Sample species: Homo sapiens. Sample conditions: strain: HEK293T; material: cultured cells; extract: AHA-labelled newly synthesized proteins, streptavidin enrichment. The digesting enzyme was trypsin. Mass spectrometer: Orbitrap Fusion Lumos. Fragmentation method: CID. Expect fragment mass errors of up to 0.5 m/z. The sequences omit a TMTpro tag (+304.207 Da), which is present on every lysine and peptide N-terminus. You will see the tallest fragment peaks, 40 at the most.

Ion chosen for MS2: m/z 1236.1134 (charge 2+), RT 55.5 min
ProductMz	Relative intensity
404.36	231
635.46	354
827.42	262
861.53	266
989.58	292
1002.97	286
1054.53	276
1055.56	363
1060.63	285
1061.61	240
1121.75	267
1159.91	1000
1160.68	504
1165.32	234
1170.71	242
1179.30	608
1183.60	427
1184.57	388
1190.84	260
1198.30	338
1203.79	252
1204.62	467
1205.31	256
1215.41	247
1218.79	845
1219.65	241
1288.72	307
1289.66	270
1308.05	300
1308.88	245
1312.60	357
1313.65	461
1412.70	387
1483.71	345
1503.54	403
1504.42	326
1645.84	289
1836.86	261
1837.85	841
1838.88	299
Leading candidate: VSGSPEQAVEENLSSYSLDR
P(correct): 0.90
Modifications: only the fixed ones | Chemical formula: C98[13C]7H168N26[15N]2O40 | From protein: Transforming acidic coiled-coil-containing protein 3 (TACC3, Q9Y6A5) | Residues: 174-193 | Observed mass: 2470.212 Da | Residues the ladder does not order: S2-S4, P5-E6, N12-L13, S14-R20
Annotation:
b(1)+: 404.36
b(4)+: 635.46
y(7)+: 827.42
b(6)+: 861.53
b(7)+: 989.58
y(9)+: 1054.53
b(8)+: 1060.63
b(8)+ 13C: 1061.61
y(10)+: 1183.60
y(10)+ 13C: 1184.57
b(10)+: 1288.72
b(10)+ 13C: 1289.66
y(11)+: 1312.60
y(16)+: 1836.86